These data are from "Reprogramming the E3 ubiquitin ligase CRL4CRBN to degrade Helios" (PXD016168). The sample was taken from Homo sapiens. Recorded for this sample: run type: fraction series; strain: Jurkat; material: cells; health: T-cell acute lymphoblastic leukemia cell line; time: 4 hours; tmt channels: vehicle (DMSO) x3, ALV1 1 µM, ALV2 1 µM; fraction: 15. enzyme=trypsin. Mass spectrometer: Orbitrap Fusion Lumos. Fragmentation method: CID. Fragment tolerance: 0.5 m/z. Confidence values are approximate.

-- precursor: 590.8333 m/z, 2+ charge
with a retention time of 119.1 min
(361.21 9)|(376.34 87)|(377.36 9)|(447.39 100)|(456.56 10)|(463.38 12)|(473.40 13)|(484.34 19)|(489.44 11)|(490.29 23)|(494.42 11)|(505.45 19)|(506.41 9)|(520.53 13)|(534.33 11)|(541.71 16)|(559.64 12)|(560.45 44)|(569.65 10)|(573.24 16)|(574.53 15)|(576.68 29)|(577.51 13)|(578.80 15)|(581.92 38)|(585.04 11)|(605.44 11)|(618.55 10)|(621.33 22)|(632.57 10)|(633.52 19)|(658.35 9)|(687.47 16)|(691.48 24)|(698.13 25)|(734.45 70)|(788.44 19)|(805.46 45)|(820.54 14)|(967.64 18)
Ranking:
1. NVFEMIAK[TMT6plex], 99%
Modified residues: a TMT 6/10/11-plex tag on K8 | Formula: C51[13C]4H90N11[15N]O14S | Precursor error: -0.4 ppm | Intensity explained: 61% | Bonds covered: 6 of 7 | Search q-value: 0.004 | From protein: DnaJ homolog subfamily C member 21 (DNAJC21, Q5F1R6) | Location: 113-120 | Protein's organism: Homo sapiens | Order not shown by the fragments: N1-V2
Interpreted peaks: 376.34 = y1, 447.39 = y2, 560.45 = y3, 691.48 = y4, 820.54 = y5, 967.64 = y6, 484.34 = y6^2+, 361.21 = b3, 490.29 = b4, 621.33 = b5, 734.45 = b6, 805.46 = b7, 788.44 = b7-17, 581.92 = p-18^2+, 377.36 = y1 M+1